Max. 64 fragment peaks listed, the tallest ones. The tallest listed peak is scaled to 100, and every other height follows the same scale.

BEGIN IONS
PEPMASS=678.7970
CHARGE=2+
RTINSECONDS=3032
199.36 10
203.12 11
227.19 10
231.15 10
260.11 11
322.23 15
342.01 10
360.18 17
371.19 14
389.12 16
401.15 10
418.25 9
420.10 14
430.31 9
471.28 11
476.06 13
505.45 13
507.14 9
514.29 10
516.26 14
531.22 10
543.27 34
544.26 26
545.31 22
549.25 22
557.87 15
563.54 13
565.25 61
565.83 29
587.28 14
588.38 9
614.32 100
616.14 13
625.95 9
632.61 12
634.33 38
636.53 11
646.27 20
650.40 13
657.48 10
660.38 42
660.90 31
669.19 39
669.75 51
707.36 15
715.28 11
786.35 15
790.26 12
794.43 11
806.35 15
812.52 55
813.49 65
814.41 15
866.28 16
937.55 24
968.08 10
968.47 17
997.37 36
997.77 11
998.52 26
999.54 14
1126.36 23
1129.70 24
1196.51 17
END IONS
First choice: SSTISSSSAEMQAA
Probability: 99%
Competing matches: nothing close
Mass error: -5.9 ppm | Bonds covered: 7 of 13 | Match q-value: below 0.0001 | Protein: SSD domain-containing protein (AB1Y20_022003, A0AB34JIC5) | Residues: 1129-1142 | Taxon: Prymnesium parvum | Neutral mass: 1355.579 Da | Stretches of unproven order: S1-I4, S8-A9, M11-Q12
Marked peaks: 371.19 b4-H2O, 389.12 b4, 420.10 y4, 476.06 b5, 531.22 y5-H2O, 549.25 y5, 650.40 b7, 669.75 precursor-H2O++, 707.36 y7, 794.43 y8, 937.55 b10, 968.47 y10, 1196.51 b12

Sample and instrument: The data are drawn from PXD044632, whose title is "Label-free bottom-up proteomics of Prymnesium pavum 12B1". The biological source of the sample is Prymnesium parvum. Conditions of this sample: strain: 12B1; material: lyophilized cell pellet; extract: tryptic peptides (urea/SDS lysate). Digestion was done with trypsin. Instrument = Orbitrap Fusion; fragmentation = CID. The fragment scans are low resolution (about ±0.5 m/z).